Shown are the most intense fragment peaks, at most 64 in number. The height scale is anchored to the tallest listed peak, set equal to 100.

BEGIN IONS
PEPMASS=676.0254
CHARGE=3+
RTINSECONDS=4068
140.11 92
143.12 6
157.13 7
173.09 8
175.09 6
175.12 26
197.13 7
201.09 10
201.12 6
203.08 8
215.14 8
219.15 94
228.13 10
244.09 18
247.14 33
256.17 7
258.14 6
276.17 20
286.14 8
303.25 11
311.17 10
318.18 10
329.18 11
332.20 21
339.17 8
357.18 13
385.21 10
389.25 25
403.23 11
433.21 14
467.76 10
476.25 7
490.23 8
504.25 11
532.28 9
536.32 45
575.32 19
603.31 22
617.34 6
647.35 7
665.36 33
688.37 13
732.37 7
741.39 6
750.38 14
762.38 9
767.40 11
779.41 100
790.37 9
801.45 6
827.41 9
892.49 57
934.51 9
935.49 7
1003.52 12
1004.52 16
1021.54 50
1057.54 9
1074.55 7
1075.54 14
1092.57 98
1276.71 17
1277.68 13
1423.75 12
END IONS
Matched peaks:
175.12	y1 +R
276.17	y2 +T
389.25	y3 +L
536.32	y4 +F
665.36	y5 +E
779.41	y6 +N
892.49	y7 +L
1021.54	y8 +E
1092.57	y9 +A
1276.71	y10 +K[Propionyl]
1423.75	y11 +F
247.14	b2 +FV
318.18	b3 +A
433.21	b4 +D
490.23	b5 +G
603.31	b6 +I
750.38	b7 +F
934.51	b8 +K[Propionyl]
467.76	b8^2
647.35	y5-H2O
762.38	y6-NH3
1003.52	y8-H2O
1004.52	y8-NH3
1074.55	y9-H2O
1075.54	y9-NH3
732.37	b7-H2O
219.15	a2
575.32	a6
173.09	int(AE-CO)
197.13	int(LT-H2O)
201.09	int(AE)
215.14	int(LT)
228.13	int(LN)
244.09	int(NE)
256.17	int(K[Propionyl]A)
286.14	int(VAD)
332.20	int(FK[Propionyl])
339.17	int(ELN-H2O)
357.18	int(ELN)
385.21	int(K[Propionyl]AE)
403.23	int(FK[Propionyl]A)
504.25	int(LNEF)
532.28	int(FK[Propionyl]AE)
Proposed peptide: FVADGIFK[Propionyl]AELNEFLTR (confidence 0.90)
Mods: propionylation on K8
Formula: C95H144N22O27
Calculated mass: 2025.0571 Da
Share of listed intensity explained: 79%
Bonds covered: 15 of 16
From protein: Small ribosomal subunit protein uS3 (RPS3, P23396)
Position in protein: 11-27

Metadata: This one is from Homo sapiens. Conditions of this sample: strain: U2OS; material: cells (histone gel bands from total extract). The peptides result from digestion with trypsin. Acquisition: HCD on Q Exactive HF.